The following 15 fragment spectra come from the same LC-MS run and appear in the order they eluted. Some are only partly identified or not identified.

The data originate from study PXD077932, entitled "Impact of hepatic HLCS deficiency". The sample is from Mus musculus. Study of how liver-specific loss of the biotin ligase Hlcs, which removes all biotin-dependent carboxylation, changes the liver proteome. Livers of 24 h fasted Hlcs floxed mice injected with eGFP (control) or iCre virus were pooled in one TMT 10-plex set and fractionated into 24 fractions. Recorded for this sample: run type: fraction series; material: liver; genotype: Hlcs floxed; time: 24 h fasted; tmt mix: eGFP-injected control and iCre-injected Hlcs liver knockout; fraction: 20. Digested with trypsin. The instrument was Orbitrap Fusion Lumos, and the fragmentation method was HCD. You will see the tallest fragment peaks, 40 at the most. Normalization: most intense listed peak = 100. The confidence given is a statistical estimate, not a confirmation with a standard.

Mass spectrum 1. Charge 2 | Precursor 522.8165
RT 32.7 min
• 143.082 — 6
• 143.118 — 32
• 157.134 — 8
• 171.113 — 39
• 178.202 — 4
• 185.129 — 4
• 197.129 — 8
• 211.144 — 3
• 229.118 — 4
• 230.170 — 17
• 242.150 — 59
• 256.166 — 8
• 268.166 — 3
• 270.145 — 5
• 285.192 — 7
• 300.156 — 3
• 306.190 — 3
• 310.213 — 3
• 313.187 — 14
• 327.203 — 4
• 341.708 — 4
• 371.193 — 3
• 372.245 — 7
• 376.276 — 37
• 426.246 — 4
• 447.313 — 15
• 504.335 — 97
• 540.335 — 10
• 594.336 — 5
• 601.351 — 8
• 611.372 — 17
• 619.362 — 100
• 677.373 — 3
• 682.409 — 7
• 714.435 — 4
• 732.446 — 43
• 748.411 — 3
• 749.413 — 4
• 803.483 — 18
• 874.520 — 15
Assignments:
376.276 y1
447.313 y2
504.335 y3
619.362 y4
732.446 y5
803.483 y6
874.520 y7
171.113 b2
242.150 b3
313.187 b4
601.351 y4-18
714.435 y5-18
143.118 a2
285.192 a4
143.082 internal AA
157.134 internal AL-28
185.129 internal AL
229.118 internal LD
256.166 internal AAL
300.156 internal ALD
371.193 internal AALD
230.170 whole tag
What it could be:
#1 AVAALDGAK(tmt) [99%]

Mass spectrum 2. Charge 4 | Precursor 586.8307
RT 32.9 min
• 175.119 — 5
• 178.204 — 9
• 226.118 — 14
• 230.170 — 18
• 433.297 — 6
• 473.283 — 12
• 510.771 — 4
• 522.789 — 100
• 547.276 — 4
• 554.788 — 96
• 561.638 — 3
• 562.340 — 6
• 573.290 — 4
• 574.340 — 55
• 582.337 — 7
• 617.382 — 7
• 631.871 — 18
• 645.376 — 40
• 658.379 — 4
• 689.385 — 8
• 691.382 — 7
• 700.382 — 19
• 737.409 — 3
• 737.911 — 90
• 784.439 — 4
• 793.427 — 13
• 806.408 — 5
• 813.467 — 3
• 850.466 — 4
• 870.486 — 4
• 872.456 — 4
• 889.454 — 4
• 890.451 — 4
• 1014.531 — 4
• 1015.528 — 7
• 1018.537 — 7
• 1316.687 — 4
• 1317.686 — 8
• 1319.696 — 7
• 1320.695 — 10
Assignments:
433.297 y2
562.340 y3
691.382 y4
806.408 y5
582.337 y6^2
631.871 y7^2
689.385 y8^2
737.911 y9^2
850.466 y11^2
574.340 b3
645.376 b4
870.486 b6
793.427 y10-17^2
617.382 a4
226.118 internal PQ
784.439 internal PDVK(tmt)D
230.170 whole tag
What it could be:
#1 K(tmt)TDAPQPDVK(tmt)DEEGK(tmt) [99%]

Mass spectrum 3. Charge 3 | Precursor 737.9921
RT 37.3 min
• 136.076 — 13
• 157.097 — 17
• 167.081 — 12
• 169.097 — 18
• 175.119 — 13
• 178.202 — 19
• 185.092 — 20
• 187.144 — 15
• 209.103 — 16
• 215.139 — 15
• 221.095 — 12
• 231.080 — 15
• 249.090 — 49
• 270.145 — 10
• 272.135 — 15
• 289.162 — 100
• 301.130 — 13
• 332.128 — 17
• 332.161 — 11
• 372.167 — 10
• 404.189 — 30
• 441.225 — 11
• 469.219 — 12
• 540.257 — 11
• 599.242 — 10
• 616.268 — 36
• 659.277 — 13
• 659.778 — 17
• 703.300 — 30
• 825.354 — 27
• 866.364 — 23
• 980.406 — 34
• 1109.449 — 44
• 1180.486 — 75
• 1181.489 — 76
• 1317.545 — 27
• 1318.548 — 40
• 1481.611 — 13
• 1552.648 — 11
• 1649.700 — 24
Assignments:
175.119 y1
289.162 y2
404.189 y3
616.268 y5
703.300 y6
866.364 y7
980.406 y8
1109.449 y9
1180.486 y10
1317.545 y11
659.277 y11^2
249.090 b2
272.135 y2-17
599.242 y5-17
185.092 b2-64
231.080 b2-18
332.128 b3-18
221.095 a2
169.097 internal PA
187.144 internal TL-28
209.103 internal HA
215.139 internal TL
270.145 internal TPA
301.130 internal YH
332.161 internal PAY
372.167 internal AYH
469.219 internal PAYH
540.257 internal PAYHA
136.076 immonium Y
659.778 y11^2+i
1181.489 y10+i
1318.548 y11+i
What it could be:
#1 M(ox)TTLTPAYHAENYSPDDNR [99%]

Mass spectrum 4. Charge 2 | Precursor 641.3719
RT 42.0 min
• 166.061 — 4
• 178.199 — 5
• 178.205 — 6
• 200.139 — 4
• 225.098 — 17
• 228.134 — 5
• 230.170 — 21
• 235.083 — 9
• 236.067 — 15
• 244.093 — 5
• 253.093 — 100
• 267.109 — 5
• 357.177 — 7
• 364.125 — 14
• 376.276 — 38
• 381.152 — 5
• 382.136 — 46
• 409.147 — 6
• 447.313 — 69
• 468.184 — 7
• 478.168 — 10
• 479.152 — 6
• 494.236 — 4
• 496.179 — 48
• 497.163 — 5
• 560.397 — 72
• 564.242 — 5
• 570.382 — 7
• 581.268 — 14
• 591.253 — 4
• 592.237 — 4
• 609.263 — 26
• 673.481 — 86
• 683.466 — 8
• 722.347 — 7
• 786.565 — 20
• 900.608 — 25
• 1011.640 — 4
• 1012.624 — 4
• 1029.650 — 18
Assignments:
376.276 y1
447.313 y2
560.397 y3
673.481 y4
786.565 y5
900.608 y6
1029.650 y7
253.093 b2
382.136 b3
496.179 b4
609.263 b5
722.347 b6
1011.640 y7-18
1012.624 y7-17
235.083 b2-18
364.125 b3-18
478.168 b4-18
479.152 b4-17
591.253 b5-18
592.237 b5-17
225.098 a2
468.184 a4
581.268 a5
200.139 internal NI-28
228.134 internal NI
244.093 internal EN
267.109 internal HE
357.177 internal ENI
381.152 internal HEN
494.236 internal HENI
230.170 whole tag
What it could be:
#1 DHENIIIAK(tmt) [99%]

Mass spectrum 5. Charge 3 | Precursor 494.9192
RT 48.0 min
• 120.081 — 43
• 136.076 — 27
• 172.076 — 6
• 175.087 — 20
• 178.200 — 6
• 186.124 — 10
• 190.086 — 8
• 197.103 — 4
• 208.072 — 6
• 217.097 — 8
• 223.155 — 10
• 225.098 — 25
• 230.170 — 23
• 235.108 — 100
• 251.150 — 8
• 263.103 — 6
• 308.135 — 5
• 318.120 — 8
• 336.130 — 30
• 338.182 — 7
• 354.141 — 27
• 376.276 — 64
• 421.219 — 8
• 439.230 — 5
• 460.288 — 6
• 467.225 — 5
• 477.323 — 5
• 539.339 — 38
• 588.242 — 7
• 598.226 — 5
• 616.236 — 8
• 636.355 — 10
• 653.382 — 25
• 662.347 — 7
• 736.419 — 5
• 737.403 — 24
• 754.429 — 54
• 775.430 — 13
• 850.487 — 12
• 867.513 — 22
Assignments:
376.276 y1
539.339 y2
653.382 y3
754.429 y4
867.513 y5
263.103 b2
616.236 b5
636.355 y3-17
736.419 y4-18
737.403 y4-17
850.487 y5-17
598.226 b5-18
235.108 a2
588.242 a5
197.103 internal SH-28
223.155 internal HI-28
225.098 internal SH
251.150 internal HI
336.130 internal ESH-18
338.182 internal SHI
354.141 internal ESH
439.230 internal SHIT
467.225 internal ESHI
120.081 immonium F
136.076 immonium Y
230.170 whole tag
What it could be:
#1 DFESHITNYK(tmt) [99%]

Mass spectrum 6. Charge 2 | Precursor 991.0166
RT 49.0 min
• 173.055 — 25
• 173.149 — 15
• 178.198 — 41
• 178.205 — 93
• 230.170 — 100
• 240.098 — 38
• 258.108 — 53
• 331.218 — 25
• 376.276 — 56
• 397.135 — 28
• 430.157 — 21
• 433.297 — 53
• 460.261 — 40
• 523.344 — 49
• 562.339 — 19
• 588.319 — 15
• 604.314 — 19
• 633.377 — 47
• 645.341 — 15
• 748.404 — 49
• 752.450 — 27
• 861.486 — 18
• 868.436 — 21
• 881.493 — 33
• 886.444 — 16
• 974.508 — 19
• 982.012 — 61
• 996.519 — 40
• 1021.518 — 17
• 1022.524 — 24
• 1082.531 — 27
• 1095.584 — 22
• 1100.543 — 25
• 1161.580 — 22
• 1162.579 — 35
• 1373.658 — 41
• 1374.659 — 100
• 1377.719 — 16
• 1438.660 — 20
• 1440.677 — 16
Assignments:
376.276 y1
523.344 y2
752.450 y4
881.493 y5
996.519 y6
1095.584 y7
331.218 b1
460.261 b2
588.319 b3
645.341 b4
886.444 b6
1100.543 b8
868.436 b6-18
1082.531 b8-18
1440.677 b11-18
982.012 precursor-18^2
230.170 whole tag
What it could be:
#1 (tmt)-TEQGP(ox)QVDETQFK(tmt) [75%]

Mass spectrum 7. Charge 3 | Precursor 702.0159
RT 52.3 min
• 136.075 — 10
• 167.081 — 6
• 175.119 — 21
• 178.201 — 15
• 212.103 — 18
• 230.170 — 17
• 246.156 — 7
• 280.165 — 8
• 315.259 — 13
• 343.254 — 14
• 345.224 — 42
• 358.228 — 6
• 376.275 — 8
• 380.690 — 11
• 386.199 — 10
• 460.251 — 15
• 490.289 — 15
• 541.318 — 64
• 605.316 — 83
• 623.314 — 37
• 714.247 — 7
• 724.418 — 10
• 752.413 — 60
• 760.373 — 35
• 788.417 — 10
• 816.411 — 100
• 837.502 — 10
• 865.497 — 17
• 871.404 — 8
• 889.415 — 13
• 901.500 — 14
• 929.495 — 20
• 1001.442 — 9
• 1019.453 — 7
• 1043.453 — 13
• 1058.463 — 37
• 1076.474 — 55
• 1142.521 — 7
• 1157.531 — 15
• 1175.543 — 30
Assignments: no assignments
What it could be: no reliable match

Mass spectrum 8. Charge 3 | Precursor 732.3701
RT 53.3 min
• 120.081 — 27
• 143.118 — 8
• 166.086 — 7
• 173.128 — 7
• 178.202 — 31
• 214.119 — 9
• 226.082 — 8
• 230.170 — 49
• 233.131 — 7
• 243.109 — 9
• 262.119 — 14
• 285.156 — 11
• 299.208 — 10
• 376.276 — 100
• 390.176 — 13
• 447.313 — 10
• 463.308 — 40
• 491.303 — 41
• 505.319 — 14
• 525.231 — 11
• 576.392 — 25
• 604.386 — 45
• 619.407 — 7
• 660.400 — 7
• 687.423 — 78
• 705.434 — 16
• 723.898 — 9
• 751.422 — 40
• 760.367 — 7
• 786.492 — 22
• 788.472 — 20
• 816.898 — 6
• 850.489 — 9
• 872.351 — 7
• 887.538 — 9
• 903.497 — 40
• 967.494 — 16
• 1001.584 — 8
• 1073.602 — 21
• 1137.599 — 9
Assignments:
376.276 y1
491.303 y2
604.386 y3
751.422 y4
850.489 y5
967.494 y15^2
262.119 b2
390.176 b3
687.423 y4-64
786.492 y5-64
887.538 y6-64
1001.584 y7-64
872.351 b8-17
285.156 internal GNI
120.081 immonium F
230.170 whole tag
What it could be:
#1 FNQAQEGNIQNTVM(ox)LDK(tmt) [90%]

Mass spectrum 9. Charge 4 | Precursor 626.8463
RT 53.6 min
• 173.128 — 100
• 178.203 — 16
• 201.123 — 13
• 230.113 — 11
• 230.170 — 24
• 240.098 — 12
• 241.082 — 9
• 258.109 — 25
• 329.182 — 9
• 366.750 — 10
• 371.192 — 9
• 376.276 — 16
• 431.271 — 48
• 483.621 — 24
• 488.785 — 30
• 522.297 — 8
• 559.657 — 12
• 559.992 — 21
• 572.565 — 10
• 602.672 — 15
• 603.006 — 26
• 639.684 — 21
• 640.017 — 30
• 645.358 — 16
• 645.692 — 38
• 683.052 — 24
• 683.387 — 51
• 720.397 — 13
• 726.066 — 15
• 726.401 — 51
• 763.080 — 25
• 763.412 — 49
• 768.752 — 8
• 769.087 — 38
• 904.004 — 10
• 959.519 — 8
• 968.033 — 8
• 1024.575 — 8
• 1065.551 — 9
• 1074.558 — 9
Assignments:
376.276 y1
366.750 y4^2
431.271 y5^2
488.785 y6^2
483.621 y8^3
559.657 y10^3
602.672 y11^3
645.358 y12^3
683.052 y13^3
726.066 y14^3
768.752 y15^3
201.123 b2
329.182 b3
1074.558 y7-17
173.128 a2
230.113 internal QE-28
240.098 internal QE-18
258.109 internal QE
371.192 internal IQE
230.170 whole tag
559.992 y10^3+i
603.006 y11^3+i
683.387 y13^3+i
What it could be:
#1 SIQEIQELDK(tmt)DDESLRK(tmt) [99%]

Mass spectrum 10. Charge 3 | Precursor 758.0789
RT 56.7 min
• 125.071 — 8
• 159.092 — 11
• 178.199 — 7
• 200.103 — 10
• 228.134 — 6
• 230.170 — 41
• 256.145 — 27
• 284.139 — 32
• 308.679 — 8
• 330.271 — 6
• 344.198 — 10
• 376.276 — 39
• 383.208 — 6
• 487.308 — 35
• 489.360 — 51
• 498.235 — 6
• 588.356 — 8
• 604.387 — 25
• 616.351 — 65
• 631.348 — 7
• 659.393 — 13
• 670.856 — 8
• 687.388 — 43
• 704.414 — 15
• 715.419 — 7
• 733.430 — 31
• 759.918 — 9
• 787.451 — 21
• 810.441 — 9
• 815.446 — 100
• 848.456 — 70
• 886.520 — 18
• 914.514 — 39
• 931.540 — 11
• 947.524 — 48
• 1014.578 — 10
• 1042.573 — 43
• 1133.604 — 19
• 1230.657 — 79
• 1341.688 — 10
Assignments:
376.276 y1
489.360 y2
604.387 y3
733.430 y4
848.456 y5
947.524 y6
1133.604 y7
1230.657 y8
487.308 b2
616.351 b3
308.679 b3^2
687.388 b4
344.198 b4^2
815.446 b5
914.514 b6
1042.573 b7
715.419 y4-18
1341.688 y9-17
670.856 y9-18^2
330.271 a1
588.356 a3
659.393 a4
787.451 a5
886.520 a6
1014.578 a7
200.103 internal AQ
228.134 internal QV
256.145 internal PW-28
284.139 internal PW
383.208 internal PWV
498.235 internal PWVD
159.092 immonium W
230.170 whole tag
What it could be:
#1 K(tmt)EEAQVQPWVDEDLK(tmt) [90%]
#2 (tmt)-KEEAQVQPWVDEDLK(tmt) [5%]

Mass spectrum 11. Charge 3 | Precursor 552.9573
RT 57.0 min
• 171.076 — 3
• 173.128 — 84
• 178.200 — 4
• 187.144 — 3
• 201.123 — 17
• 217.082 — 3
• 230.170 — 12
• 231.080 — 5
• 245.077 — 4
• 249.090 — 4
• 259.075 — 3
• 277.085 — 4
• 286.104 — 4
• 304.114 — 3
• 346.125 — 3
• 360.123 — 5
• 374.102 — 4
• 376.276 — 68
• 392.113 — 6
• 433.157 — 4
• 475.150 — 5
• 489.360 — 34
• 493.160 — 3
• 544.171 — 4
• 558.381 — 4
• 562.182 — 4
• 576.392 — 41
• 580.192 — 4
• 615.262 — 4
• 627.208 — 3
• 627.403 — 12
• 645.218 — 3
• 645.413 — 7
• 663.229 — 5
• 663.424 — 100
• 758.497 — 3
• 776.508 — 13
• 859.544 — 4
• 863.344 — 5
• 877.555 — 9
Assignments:
376.276 y1
489.360 y2
576.392 y3
663.424 y4
776.508 y5
877.555 y6
201.123 b2
558.381 y3-18
645.413 y4-18
758.497 y5-18
859.544 y6-18
615.262 b6-18
863.344 b8-18
173.128 a2
217.082 internal TD
231.080 internal M(ox)T-18
245.077 internal DE
249.090 internal M(ox)T
259.075 internal EM(ox)-18
277.085 internal EM(ox)
286.104 internal STD-18
304.114 internal STD
346.125 internal TDE
374.102 internal DEM(ox)-18
392.113 internal DEM(ox)
433.157 internal STDE
493.160 internal TDEM(ox)
230.170 whole tag
What it could be:
#1 SLSTDEM(ox)TLSSLK(tmt) [99%]

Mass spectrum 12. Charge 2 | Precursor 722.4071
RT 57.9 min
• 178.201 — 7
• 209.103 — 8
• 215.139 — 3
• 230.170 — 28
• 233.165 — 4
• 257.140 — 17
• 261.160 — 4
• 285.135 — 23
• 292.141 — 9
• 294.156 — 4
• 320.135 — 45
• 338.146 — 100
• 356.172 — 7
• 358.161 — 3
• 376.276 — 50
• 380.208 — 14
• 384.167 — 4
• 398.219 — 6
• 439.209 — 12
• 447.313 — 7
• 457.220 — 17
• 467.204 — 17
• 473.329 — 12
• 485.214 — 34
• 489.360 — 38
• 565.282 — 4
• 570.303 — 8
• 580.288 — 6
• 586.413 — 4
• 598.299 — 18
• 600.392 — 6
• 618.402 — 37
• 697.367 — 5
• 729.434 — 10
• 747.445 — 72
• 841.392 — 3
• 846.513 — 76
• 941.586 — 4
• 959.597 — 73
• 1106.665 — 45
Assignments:
376.276 y1
489.360 y2
618.402 y3
747.445 y4
846.513 y5
959.597 y6
1106.665 y7
338.146 b3
485.214 b4
598.299 b5
697.367 b6
600.392 y3-18
729.434 y4-18
941.586 y6-18
320.135 b3-18
467.204 b4-18
580.288 b5-18
457.220 a4
570.303 a5
209.103 internal AH
233.165 internal FL-28
257.140 internal HF-28
261.160 internal FL
285.135 internal HF
356.172 internal AHF
358.161 internal VEE
398.219 internal HFL
230.170 whole tag
What it could be:
#1 EAHFLVEELK(tmt) [99%]

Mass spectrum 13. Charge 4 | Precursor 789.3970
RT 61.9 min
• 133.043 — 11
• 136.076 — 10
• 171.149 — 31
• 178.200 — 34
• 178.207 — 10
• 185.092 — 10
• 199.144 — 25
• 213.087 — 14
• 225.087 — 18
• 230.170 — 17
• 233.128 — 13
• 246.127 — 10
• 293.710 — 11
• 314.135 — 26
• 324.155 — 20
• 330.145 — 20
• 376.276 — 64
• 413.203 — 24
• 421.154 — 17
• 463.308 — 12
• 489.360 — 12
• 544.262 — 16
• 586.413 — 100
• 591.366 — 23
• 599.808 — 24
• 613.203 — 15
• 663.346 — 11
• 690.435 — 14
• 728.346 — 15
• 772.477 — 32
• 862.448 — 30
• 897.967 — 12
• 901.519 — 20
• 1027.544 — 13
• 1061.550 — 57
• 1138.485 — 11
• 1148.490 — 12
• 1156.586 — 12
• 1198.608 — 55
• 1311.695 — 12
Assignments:
376.276 y1
489.360 y2
586.413 y3
293.710 y3^2
772.477 y5
901.519 y6
1061.550 y7
1198.608 y8
599.808 y8^2
1311.695 y9
862.448 y13^2
897.967 y14^2
199.144 b2
544.262 b5
728.346 b7
1148.490 b10
1156.586 y18-18^2
171.149 a2
185.092 internal PS
213.087 internal DP
314.135 internal TDP
413.203 internal PDTV
421.154 internal PYC(cam)
663.346 internal PDTVIH
133.043 immonium C(cam)
136.076 immonium Y
230.170 whole tag
What it could be:
#1 VVETDPSPYC(cam)IVAPDTVIHC(cam)EGEPIK(tmt) [99%]

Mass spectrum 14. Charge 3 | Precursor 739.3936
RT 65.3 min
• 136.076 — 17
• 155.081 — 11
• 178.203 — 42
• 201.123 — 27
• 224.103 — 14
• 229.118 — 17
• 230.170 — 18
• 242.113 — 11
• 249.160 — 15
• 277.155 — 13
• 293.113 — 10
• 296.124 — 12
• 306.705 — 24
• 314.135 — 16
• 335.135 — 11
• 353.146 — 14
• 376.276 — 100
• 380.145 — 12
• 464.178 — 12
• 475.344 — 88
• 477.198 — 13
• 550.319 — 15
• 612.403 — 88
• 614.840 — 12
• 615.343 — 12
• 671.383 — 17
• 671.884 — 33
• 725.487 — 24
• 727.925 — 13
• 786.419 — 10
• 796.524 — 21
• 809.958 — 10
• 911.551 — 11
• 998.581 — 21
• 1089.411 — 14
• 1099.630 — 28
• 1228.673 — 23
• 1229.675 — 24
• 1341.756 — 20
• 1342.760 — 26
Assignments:
376.276 y1
475.344 y2
612.403 y3
306.705 y3^2
725.487 y4
796.524 y5
911.551 y6
998.581 y7
1099.630 y8
550.319 y8^2
1228.673 y9
614.840 y9^2
1341.756 y10
671.383 y10^2
727.925 y11^2
229.118 b2
201.123 a2
155.081 internal GP
224.103 internal GPS-18
242.113 internal GPS
249.160 internal YI-28
277.155 internal YI
293.113 internal EY
296.124 internal PSE-18
314.135 internal PSE
380.145 internal SEY
477.198 internal PSEY
136.076 immonium Y
230.170 whole tag
615.343 y9^2+i
1229.675 y9+i
1342.760 y10+i
What it could be:
#1 VEGPSEYILETSDALHVK(tmt) [99%]

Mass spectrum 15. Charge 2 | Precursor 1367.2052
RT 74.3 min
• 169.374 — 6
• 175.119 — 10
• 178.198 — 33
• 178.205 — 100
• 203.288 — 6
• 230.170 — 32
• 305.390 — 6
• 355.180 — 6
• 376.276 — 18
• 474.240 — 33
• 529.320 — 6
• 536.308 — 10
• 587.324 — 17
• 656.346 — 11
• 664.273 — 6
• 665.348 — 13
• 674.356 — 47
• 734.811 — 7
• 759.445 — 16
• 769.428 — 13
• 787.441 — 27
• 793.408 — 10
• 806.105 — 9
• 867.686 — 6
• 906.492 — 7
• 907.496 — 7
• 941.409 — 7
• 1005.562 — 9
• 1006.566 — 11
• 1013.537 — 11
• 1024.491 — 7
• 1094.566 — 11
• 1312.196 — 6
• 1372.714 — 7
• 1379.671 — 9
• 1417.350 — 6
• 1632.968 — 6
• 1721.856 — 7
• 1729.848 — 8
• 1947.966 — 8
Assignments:
376.276 y1
536.308 y2
665.348 y3
793.408 y4
906.492 y5
1005.562 y6
474.240 b2
587.324 b3
674.356 b4
787.441 b5
1013.537 b7
656.346 b4-18
769.428 b5-18
759.445 a5
230.170 whole tag
907.496 y5+i
1006.566 y6+i
What it could be:
#1 (tmt)-EDLSLPELLDEEDVLQEC(cam)K(tmt) picked at isotope +1 [99%]